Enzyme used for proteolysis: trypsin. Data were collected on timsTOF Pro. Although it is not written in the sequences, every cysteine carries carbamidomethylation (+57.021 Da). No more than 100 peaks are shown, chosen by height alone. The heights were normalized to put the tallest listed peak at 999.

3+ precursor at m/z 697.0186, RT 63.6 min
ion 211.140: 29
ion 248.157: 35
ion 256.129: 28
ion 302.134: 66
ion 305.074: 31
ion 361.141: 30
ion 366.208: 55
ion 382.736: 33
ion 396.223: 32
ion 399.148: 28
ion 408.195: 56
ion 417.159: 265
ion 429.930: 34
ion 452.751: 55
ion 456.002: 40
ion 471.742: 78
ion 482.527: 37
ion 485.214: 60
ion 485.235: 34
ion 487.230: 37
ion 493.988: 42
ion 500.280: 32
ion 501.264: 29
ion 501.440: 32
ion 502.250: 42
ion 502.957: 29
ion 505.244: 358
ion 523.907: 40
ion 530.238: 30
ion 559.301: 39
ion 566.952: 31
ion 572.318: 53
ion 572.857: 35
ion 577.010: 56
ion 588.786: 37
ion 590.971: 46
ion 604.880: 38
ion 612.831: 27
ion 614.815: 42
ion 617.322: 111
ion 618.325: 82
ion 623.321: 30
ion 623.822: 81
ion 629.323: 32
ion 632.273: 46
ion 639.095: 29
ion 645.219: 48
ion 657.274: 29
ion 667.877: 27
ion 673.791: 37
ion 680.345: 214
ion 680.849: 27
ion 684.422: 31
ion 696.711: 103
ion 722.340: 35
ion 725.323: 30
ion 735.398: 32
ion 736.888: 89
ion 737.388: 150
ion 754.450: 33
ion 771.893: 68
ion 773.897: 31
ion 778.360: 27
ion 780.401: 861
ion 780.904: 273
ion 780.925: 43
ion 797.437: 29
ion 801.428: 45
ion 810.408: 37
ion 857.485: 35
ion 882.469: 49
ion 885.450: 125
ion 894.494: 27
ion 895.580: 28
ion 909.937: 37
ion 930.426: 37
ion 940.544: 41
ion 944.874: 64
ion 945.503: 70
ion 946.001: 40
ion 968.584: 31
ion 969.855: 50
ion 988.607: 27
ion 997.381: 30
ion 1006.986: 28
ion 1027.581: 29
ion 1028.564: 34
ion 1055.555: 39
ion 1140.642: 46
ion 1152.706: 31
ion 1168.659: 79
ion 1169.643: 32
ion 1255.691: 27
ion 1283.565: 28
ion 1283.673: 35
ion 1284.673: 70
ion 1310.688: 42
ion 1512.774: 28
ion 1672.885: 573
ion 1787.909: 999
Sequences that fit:
1. SDVDISINTRPICIPCTK [very high]
Modified residues: only the fixed ones | Intensity explained: 58% | Stretches of unproven order: S1-V3, T9-I12, C13-I14, T17-K18
Peak assignments: 248.157 is y2; 408.195 is y3; 505.244 is y4; 778.360 is y6; 623.321 is y10(2+); 680.345 is y11(2+); 736.888 is y12(2+); 780.401 is y13(2+); 1672.885 is y14; 1787.909 is y15; 302.134 is b3; 417.159 is b4; 530.238 is b5; 487.230 is y4-H2O; 614.815 is y10-NH3(2+); 771.893 is y13-NH3(2+); 885.450 is y15-H2O(2+); 399.148 is b4-H2O; 502.250 is a5; 680.849 is y11(2+)+i; 737.388 is y12(2+)+i; 780.904 is y13(2+)+i